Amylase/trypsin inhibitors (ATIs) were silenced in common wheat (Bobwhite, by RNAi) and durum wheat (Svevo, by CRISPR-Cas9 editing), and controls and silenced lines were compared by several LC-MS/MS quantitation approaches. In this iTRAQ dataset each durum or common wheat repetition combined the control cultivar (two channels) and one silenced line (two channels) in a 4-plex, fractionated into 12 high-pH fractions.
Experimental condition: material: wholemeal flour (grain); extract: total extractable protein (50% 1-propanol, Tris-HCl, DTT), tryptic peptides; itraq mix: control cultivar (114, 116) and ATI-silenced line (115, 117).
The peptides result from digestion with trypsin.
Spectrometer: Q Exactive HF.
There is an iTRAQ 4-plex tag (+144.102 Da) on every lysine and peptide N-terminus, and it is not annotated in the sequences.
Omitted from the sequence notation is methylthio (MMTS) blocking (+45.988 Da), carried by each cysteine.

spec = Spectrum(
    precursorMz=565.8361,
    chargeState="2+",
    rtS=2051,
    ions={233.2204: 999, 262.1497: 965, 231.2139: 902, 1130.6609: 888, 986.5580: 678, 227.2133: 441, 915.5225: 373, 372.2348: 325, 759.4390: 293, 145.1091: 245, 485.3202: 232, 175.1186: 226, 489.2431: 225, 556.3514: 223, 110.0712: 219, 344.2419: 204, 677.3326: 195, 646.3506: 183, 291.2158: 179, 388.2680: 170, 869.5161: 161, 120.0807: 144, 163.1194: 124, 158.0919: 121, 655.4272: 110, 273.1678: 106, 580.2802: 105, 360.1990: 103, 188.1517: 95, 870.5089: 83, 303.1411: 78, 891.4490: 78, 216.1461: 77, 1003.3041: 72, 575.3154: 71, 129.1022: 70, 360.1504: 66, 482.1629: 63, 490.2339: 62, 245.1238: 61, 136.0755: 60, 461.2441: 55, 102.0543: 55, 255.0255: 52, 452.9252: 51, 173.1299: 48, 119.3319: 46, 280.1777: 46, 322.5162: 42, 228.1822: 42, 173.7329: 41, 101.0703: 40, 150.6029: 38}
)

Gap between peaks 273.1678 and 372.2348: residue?
Between the peaks lies a gap of 99.0670, matching valine (V), for which the residue mass is 99.0684.

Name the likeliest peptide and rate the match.
AGVLAVVDSR (prob. 0.99)

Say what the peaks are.
| m/z | ion |
|---|---|
| 262.1497 | y2 |
| 1130.6609 | parent |
| 915.5225 | y9 |
| 372.2348 | b3 |
| 759.4390 | y7 |
| 145.1091 | whole tag |
| 485.3202 | b4 |
| 175.1186 | y1 |
| 556.3514 | b5 |
| 344.2419 | a3 |
| 646.3506 | y6 |
| 869.5161 | b8 |
| 158.0919 | y1-NH3 |
| 655.4272 | b6 |
| 273.1678 | b2 |
| 188.1517 | a1 |
| 216.1461 | b1 |
| 575.3154 | y5 |
| 360.1504 | y3-NH3 |
| 245.1238 | y2-NH3 |

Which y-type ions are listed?
y1, y2, y5, y6, y7 and y9.

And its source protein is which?
Citrate synthase (TRITD_5Av1G210970, A0A9R0TYQ9, Triticum turgidum), residues 43 to 52; number of other genes with the same peptide: 1.